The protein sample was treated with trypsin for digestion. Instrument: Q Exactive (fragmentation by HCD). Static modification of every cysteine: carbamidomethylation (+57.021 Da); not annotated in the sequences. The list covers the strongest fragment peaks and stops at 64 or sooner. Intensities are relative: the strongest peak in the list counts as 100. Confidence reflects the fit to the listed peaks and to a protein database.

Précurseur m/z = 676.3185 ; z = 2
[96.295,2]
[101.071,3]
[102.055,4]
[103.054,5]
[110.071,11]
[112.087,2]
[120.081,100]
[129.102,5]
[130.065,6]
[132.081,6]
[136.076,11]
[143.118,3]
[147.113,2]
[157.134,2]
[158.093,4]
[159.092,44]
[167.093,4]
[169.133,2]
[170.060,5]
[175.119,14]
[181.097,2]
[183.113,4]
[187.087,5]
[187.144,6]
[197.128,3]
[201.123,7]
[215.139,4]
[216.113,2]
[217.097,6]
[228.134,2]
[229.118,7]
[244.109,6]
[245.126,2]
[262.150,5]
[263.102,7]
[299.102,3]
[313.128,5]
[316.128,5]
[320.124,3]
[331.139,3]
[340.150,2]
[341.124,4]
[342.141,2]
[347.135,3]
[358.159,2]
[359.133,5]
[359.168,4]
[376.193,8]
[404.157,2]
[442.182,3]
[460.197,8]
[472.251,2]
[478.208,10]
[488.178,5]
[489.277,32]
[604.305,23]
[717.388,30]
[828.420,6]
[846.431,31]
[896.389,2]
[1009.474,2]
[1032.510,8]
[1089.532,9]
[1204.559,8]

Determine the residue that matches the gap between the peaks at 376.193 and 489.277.
The observed gap, 113.084, agrees with the residue mass of leucine or isoleucine (L/I), 113.084.

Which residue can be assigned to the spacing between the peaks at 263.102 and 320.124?
Gap: 57.022 | Match: glycine (G) | Residue mass: 57.021

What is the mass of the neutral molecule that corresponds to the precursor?
The value is 1350.622 Da, the product of (m/z − 1.00728) and 2.

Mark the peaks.
120.08 imm F; 159.09 imm W; 489.28 y(4); 846.43 y(7); 717.39 y(6); 604.31 y(5); 175.12 y(1); 1089.53 y(9); 376.19 y(3); 1204.56 y(10); 1032.51 y(8); 201.12 internal LD-CO; 263.10 b(2); 229.12 internal LD; 244.11 internal GW; 828.42 y(7)-H2O; 359.13 internal N(+0.98)GW; 262.15 y(2); 316.13 internal WE; 488.18 internal N(+0.98)GWE; 102.06 imm E; 359.17 y(3)-NH3; 158.09 y(1)-NH3; 320.12 b(3); 216.11 internal GW-CO; 228.13 internal IN; 245.13 y(2)-NH3; 112.09 imm R-NH3; 358.16 internal ELD; 340.15 internal ELD-H2O; 472.25 y(4)-NH3

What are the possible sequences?
FN(+0.98)GWELDINSR (almost certain)

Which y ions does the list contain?
y1, y2, y3, y4, y5, y6, y7, y8, y9 and y10.

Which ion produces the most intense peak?
The signal at m/z 120.081 is annotated imm F: the immonium ion of phenylalanine.

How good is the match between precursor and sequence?
Against the calculated m/z of 676.3175, the error is +1.5 ppm.

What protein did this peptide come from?
Aerobic respiration control protein ArcA (arcA, P0A9Q3), residues 139 to 149.